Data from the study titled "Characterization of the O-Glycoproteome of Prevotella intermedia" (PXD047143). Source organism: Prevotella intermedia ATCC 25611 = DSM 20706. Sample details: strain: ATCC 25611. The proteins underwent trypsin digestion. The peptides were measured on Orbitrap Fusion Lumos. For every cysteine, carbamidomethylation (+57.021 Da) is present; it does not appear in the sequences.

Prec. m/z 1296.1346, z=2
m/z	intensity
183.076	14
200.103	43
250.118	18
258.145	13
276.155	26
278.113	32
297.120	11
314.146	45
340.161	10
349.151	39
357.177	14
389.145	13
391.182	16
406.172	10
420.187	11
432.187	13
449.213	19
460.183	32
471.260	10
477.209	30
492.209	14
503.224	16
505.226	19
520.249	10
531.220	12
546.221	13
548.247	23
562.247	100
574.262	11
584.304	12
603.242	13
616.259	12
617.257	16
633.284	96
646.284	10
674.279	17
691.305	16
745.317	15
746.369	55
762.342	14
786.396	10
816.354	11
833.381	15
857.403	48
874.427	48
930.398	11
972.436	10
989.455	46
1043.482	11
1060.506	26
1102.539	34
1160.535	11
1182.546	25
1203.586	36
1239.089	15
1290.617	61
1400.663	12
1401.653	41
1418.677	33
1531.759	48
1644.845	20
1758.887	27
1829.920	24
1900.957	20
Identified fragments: 276.155 is y2, 391.182 is y3, 505.226 is y4, 562.247 is y5, 633.284 is y6, 746.369 is y7, 874.427 is y8, 989.455 is y9, 1102.539 is y10, 1203.586 is y11, 1290.617 is y12, 1418.677 is y13, 1531.759 is y14, 1644.845 is y15, 1758.887 is y16, 1829.920 is y17, 1900.957 is y18, 200.103 is b2, 314.146 is b3, 477.209 is b4, 548.247 is b5, 691.305 is b6, 762.342 is b7, 833.381 is b8, 1060.506 is b10, 258.145 is y2-H2O, 616.259 is y6-NH3, 857.403 is y8-NH3, 972.436 is y9-NH3, 1400.663 is y13-H2O, 1401.653 is y13-NH3, 183.076 is b2-NH3, 297.120 is b3-NH3, 460.183 is b4-NH3, 531.220 is b5-NH3, 674.279 is b6-NH3, 745.317 is b7-NH3, 816.354 is b8-NH3, 930.398 is b9-NH3, 1043.482 is b10-NH3, 449.213 is a4, 520.249 is a5, 250.118 is int NY-CO, 278.113 is int NY, 349.151 is int NYA, 357.177 is int LDQ, 406.172 is int QNY, 492.209 is int NYAE[Methyl]
Call: AQNYAE[Methyl]AANLLQSTLDQLAGNDEK
How sure: 0.90
Also possible: none close
Modified residues: methylation on E6 | Formula: C109H175N31O42 | Explained intensity: 87% | Neutral mass: 2590.255 Da